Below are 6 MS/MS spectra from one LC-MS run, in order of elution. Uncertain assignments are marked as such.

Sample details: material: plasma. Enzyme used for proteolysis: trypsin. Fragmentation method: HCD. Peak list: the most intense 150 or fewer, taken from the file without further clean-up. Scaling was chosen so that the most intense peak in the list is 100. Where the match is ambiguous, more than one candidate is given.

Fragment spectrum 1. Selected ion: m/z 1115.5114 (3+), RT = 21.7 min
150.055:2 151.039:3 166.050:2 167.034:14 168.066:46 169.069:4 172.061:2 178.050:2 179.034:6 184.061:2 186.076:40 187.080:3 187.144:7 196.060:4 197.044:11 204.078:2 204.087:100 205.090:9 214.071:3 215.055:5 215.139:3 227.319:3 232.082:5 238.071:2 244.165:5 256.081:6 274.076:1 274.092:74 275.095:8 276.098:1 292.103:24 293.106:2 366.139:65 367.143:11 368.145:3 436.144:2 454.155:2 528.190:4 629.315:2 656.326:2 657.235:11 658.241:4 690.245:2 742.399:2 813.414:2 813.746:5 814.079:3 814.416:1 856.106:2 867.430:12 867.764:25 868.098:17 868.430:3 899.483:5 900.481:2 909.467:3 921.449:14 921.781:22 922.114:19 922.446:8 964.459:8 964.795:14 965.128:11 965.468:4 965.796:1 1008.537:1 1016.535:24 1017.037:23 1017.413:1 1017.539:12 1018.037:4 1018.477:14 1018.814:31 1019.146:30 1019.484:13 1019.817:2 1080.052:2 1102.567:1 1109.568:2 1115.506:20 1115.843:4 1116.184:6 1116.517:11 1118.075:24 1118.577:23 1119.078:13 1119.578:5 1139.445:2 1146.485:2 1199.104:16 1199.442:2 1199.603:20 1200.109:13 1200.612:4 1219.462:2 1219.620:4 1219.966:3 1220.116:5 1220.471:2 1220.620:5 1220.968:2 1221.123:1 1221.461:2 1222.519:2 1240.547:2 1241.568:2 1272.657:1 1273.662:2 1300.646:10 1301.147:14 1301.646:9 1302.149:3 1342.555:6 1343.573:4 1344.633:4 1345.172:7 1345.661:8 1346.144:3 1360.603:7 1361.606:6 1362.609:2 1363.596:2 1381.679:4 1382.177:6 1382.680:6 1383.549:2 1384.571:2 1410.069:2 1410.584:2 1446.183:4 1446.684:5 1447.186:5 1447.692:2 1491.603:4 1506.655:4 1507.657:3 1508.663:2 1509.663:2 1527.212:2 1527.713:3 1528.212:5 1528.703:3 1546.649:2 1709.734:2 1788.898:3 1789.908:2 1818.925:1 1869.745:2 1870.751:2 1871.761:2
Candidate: no reliable match

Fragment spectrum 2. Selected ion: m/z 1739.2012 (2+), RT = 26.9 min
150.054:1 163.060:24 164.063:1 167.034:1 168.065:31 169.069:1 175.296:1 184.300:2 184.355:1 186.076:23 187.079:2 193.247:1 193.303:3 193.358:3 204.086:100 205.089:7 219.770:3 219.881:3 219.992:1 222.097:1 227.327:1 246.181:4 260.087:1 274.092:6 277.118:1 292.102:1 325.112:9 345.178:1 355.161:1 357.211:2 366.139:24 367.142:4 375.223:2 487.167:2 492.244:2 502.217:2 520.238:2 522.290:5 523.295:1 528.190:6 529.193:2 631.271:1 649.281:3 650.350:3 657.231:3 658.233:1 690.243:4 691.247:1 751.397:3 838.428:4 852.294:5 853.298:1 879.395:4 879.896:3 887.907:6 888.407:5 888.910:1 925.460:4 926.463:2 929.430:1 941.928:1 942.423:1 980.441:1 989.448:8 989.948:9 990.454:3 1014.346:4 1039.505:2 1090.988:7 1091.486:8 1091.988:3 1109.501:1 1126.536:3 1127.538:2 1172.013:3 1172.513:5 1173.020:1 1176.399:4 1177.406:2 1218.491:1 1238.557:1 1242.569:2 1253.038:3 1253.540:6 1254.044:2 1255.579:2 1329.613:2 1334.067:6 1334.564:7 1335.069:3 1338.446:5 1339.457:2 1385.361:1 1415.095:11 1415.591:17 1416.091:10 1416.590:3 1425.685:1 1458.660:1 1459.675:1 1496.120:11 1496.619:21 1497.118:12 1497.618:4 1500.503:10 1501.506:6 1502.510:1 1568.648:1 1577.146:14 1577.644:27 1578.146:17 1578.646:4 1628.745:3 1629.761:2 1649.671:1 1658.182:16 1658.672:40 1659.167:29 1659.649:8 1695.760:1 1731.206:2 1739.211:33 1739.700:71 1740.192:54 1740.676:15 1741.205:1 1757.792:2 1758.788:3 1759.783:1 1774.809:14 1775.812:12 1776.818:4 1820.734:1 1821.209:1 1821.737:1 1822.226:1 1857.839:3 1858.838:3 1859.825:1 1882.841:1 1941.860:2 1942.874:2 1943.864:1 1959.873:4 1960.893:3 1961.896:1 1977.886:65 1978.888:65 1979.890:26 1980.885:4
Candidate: FSDGLESNSSTQFEVK, glycosylated (about 1703 Da of glycan, composition uncertain)
Reliability: probable
What each peak is: 168.065 [HexNAc-2H2O], 169.069 [HexNAc-2H2O M+1], 186.076 [HexNAc-H2O], 187.079 [HexNAc-H2O M+1], 204.086 [HexNAc], 205.089 [HexNAc M+1], 246.181 [y2], 260.087 [int(SDG)], 277.118 [int(FE)], 357.211 [y3-H2O], 366.139 [HexHexNAc], 367.142 [HexHexNAc M+1], 375.223 [y3], 492.244 [a5], 520.238 [b5], 522.290 [y4], 523.295 [y4 M+1], 528.190 [Hex2HexNAc], 529.193 [Hex2HexNAc M+1], 631.271 [b6-H2O], 649.281 [b6], 650.350 [y5], 751.397 [y6], 838.428 [y7], 887.907 [Y0^2], 888.407 [Y0^2 M+1], 888.910 [Y0^2 M+2], 925.460 [y8], 926.463 [y8 M+1], 989.448 [Y1^2], 989.948 [Y1^2 M+1], 990.454 [Y1^2 M+2], 1039.505 [y9], 1090.988 [Y2^2], 1091.486 [Y2^2 M+1], 1091.988 [Y2^2 M+2], 1109.501 [y10-NH3], 1126.536 [y10], 1127.538 [y10 M+1], 1172.013 [Y3^2], 1172.513 [Y3^2 M+1], 1173.020 [Y3^2 M+2], 1238.557 [y11-NH3], 1253.038 [Y4^2], 1253.540 [Y4^2 M+1], 1254.044 [Y4^2 M+2], 1255.579 [y11], 1334.067 [Y5^2], 1334.564 [Y5^2 M+1], 1335.069 [Y5^2 M+2], 1425.685 [y13], 1774.809 [Y0], 1775.812 [Y0 M+1], 1776.818 [Y0 M+2], 1977.886 [Y1], 1978.888 [Y1 M+1], 1979.890 [Y1 M+2], 1980.885 [Y1 M+3]

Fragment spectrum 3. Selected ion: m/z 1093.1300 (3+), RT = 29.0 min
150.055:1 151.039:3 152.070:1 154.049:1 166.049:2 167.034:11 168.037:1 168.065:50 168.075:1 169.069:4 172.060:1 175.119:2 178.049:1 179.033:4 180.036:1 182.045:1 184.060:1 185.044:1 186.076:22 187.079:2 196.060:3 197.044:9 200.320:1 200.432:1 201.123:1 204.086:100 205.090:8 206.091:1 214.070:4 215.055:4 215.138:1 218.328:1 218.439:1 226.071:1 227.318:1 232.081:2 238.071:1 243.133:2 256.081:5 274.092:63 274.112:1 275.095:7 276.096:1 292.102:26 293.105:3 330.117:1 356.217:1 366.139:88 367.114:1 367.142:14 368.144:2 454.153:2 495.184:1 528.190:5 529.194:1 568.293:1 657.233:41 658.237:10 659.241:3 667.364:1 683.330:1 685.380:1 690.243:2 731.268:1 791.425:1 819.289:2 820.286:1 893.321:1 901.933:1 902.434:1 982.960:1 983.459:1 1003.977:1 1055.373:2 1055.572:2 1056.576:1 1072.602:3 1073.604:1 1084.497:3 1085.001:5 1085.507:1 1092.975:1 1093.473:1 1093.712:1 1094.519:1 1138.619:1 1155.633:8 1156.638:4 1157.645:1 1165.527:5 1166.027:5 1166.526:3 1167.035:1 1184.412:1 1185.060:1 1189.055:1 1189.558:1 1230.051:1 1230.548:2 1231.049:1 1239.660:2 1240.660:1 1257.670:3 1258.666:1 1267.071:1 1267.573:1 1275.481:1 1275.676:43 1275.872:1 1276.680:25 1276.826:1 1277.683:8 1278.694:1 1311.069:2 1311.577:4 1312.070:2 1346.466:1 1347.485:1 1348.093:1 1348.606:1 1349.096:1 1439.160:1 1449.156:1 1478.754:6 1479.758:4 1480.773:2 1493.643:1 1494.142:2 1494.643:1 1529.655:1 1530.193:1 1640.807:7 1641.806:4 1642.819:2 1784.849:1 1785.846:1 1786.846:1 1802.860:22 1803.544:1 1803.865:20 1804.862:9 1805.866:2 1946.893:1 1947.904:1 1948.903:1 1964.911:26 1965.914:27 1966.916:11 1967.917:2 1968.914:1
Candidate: ELLETVVN[+2204.7724]R
Reliability: probable
Matched intensity: 80%
What each peak is: 168.065 [HexNAc-2H2O], 169.069 [HexNAc-2H2O M+1], 175.119 [y1], 186.076 [HexNAc-H2O], 187.079 [HexNAc-H2O M+1], 201.123 [int(TV)], 204.086 [HexNAc], 205.090 [HexNAc M+1], 206.091 [HexNAc M+2], 243.133 [b2], 274.092 [NeuAc-H2O], 275.095 [NeuAc-H2O M+1], 276.096 [NeuAc-H2O M+2], 292.102 [NeuAc], 293.105 [NeuAc M+1], 356.217 [int(LLE)], 366.139 [HexHexNAc], 367.142 [HexHexNAc M+1], 368.144 [HexHexNAc M+2], 528.190 [Hex2HexNAc], 529.194 [Hex2HexNAc M+1], 568.293 [b5-H2O], 657.233 [HexHexNAcNeuAc], 658.237 [HexHexNAcNeuAc M+1], 659.241 [HexHexNAcNeuAc M+2], 982.960 [Y5^2], 983.459 [Y5^2 M+1], 1072.602 [Y0], 1073.604 [Y0 M+1], 1275.676 [Y1], 1276.680 [Y1 M+1], 1277.683 [Y1 M+2], 1278.694 [Y1 M+3], 1478.754 [Y2], 1479.758 [Y2 M+1], 1480.773 [Y2 M+2], 1640.807 [Y3], 1641.806 [Y3 M+1], 1642.819 [Y3 M+2], 1802.860 [Y4], 1803.865 [Y4 M+1], 1804.862 [Y4 M+2], 1805.866 [Y4 M+3], 1964.911 [Y5], 1965.914 [Y5 M+1], 1966.916 [Y5 M+2], 1967.917 [Y5 M+3]

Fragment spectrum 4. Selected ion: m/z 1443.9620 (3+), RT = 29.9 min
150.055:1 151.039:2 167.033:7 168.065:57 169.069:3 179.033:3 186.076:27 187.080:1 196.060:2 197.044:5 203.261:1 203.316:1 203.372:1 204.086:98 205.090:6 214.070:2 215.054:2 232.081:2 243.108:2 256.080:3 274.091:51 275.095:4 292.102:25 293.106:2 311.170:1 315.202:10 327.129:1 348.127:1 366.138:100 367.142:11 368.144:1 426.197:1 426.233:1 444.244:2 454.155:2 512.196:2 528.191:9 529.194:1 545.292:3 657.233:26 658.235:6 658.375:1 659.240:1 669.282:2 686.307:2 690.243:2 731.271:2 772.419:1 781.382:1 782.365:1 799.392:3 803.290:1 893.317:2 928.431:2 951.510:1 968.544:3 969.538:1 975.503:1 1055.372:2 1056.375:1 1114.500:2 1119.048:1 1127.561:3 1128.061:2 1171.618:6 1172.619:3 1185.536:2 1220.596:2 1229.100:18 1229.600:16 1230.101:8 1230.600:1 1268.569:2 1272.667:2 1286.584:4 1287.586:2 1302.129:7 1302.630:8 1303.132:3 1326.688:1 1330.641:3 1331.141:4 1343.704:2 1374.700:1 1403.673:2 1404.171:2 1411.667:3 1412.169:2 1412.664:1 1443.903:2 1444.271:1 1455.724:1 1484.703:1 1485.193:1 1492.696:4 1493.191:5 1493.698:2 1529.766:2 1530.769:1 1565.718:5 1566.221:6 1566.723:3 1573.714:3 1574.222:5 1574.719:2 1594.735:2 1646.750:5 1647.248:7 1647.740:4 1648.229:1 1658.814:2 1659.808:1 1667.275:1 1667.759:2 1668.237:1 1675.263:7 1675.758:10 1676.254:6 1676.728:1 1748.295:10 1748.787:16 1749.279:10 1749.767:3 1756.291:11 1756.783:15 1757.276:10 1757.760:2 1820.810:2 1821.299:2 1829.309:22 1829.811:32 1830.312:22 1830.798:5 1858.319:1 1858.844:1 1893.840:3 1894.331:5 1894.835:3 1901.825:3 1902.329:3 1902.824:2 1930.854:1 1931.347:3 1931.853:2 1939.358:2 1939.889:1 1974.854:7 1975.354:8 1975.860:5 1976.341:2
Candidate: ADGTVNQIEGEATPVNLTEPAK plus an N-glycan near 2076 Da; its composition is open
Reliability: probable
What each peak is: 168.065 [HexNAc-2H2O], 169.069 [HexNAc-2H2O M+1], 186.076 [HexNAc-H2O], 187.080 [HexNAc-H2O M+1], 204.086 [HexNAc], 205.090 [HexNAc M+1], 243.108 [int(NQ)], 274.091 [NeuAc-H2O], 275.095 [NeuAc-H2O M+1], 292.102 [NeuAc], 293.106 [NeuAc M+1], 311.170 [int(PVN)], 315.202 [y3], 327.129 [b4-H2O], 366.138 [HexHexNAc], 367.142 [HexHexNAc M+1], 368.144 [HexHexNAc M+2], 426.197 [b5-H2O], 426.233 [y4-H2O], 444.244 [y4], 528.191 [Hex2HexNAc], 529.194 [Hex2HexNAc M+1], 545.292 [y5], 657.233 [HexHexNAcNeuAc], 658.235 [HexHexNAcNeuAc M+1], 658.375 [y6], 659.240 [HexHexNAcNeuAc M+2], 669.282 [b7-NH3], 686.307 [b7], 772.419 [y7], 781.382 [b8-H2O], 782.365 [b8-NH3], 799.392 [b8], 928.431 [b9], 951.510 [y9-NH3], 968.544 [y9], 969.538 [y9 M+1], 1114.500 [b11], 1127.561 [Y0^2], 1128.061 [Y0^2 M+1], 1185.536 [b12], 1229.100 [Y1^2], 1229.600 [Y1^2 M+1], 1230.101 [Y1^2 M+2], 1230.600 [Y1^2 M+3], 1268.569 [b13-H2O], 1286.584 [b13], 1287.586 [b13 M+1], 1326.688 [y13], 1330.641 [Y2^2], 1331.141 [Y2^2 M+1], 1411.667 [Y3^2], 1412.169 [Y3^2 M+1], 1412.664 [Y3^2 M+2], 1455.724 [y14], 1492.696 [Y4^2], 1493.191 [Y4^2 M+1], 1493.698 [Y4^2 M+2], 1573.714 [Y5^2], 1574.222 [Y5^2 M+1], 1574.719 [Y5^2 M+2]

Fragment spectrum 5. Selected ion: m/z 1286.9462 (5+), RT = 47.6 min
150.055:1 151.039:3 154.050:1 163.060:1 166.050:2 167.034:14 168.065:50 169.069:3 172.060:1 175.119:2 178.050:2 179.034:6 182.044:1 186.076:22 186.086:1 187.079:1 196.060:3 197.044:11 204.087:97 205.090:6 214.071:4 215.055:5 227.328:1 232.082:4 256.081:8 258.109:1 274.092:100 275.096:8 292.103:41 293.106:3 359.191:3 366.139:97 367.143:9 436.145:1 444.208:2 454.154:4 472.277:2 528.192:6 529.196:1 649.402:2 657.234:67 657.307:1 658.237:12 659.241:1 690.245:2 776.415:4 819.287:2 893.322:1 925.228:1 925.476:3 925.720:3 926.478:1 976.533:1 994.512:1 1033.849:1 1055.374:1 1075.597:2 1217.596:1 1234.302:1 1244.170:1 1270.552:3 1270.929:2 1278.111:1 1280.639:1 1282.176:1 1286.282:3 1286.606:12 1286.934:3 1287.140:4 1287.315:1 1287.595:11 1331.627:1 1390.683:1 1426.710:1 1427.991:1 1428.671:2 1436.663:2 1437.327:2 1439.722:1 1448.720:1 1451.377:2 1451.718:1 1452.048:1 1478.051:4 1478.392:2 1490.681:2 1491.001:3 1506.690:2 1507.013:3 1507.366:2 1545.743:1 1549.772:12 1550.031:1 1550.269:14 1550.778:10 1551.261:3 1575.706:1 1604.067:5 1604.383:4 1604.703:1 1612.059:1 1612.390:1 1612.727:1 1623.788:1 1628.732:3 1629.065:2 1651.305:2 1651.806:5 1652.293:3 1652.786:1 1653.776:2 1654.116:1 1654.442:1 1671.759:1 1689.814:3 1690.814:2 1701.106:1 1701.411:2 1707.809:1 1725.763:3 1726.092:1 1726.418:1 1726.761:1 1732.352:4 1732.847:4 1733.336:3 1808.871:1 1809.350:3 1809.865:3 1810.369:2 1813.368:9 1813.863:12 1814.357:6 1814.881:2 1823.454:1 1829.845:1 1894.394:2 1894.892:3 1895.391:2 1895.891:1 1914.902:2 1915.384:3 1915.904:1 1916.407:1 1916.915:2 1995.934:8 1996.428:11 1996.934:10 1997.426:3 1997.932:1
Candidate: unidentified

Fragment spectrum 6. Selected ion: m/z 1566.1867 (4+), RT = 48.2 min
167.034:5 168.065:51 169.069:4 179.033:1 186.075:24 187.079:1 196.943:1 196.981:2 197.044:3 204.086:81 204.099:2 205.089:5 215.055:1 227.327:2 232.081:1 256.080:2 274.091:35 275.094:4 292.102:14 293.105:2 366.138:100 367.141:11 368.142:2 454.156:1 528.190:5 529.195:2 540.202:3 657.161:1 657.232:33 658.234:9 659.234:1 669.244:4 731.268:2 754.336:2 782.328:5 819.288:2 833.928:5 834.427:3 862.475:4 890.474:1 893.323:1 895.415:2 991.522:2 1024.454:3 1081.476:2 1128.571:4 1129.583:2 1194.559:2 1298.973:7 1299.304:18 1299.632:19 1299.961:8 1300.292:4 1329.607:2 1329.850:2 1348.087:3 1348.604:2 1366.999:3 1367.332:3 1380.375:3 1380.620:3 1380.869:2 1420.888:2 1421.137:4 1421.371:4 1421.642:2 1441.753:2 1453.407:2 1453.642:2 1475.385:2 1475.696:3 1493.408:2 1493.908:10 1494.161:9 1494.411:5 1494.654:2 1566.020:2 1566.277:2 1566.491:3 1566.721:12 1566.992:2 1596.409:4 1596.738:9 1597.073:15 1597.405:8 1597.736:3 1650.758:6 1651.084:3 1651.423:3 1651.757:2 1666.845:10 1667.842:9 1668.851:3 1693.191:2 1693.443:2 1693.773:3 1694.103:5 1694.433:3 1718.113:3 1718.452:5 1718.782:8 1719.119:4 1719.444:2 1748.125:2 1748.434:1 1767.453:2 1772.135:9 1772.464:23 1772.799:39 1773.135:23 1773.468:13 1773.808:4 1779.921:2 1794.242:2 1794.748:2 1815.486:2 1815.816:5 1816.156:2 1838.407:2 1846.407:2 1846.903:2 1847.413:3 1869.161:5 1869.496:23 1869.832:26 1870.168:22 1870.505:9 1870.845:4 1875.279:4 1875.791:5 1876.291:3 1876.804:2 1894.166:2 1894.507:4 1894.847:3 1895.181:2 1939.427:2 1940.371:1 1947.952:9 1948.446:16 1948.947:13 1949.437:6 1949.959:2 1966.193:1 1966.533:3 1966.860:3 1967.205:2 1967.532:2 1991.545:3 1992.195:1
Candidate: ADTHDEILEGLNFN[+2569.9046]LTEIPEAQIHEGFQELLR
Reliability: probable
Matched intensity: 54%
What each peak is: 168.065 [HexNAc-2H2O], 169.069 [HexNAc-2H2O M+1], 186.075 [HexNAc-H2O], 187.079 [HexNAc-H2O M+1], 204.086 [HexNAc], 205.089 [HexNAc M+1], 274.091 [NeuAc-H2O], 275.094 [NeuAc-H2O M+1], 292.102 [NeuAc], 293.105 [NeuAc M+1], 366.138 [HexHexNAc], 367.141 [HexHexNAc M+1], 368.142 [HexHexNAc M+2], 528.190 [Hex2HexNAc], 529.195 [Hex2HexNAc M+1], 540.202 [b5], 657.232 [HexHexNAcNeuAc], 658.234 [HexHexNAcNeuAc M+1], 659.234 [HexHexNAcNeuAc M+2], 669.244 [b6], 754.336 [a7], 782.328 [b7], 833.928 [y14^2], 834.427 [y14^2 M+1], 862.475 [y7], 890.474 [y15^2], 895.415 [b8], 991.522 [y8], 1024.454 [b9], 1081.476 [b10], 1128.571 [y9], 1129.583 [y9 M+1], 1194.559 [b11], 1298.973 [Y1^3], 1299.304 [Y1^3 M+1], 1299.632 [Y1^3 M+2], 1299.961 [Y1^3 M+3], 1666.845 [y14], 1667.842 [y14 M+1], 1668.851 [y14 M+2], 1779.921 [y15], 1846.407 [Y0^2], 1846.903 [Y0^2 M+1], 1847.413 [Y0^2 M+2], 1947.952 [Y1^2], 1948.446 [Y1^2 M+1], 1948.947 [Y1^2 M+2], 1949.437 [Y1^2 M+3]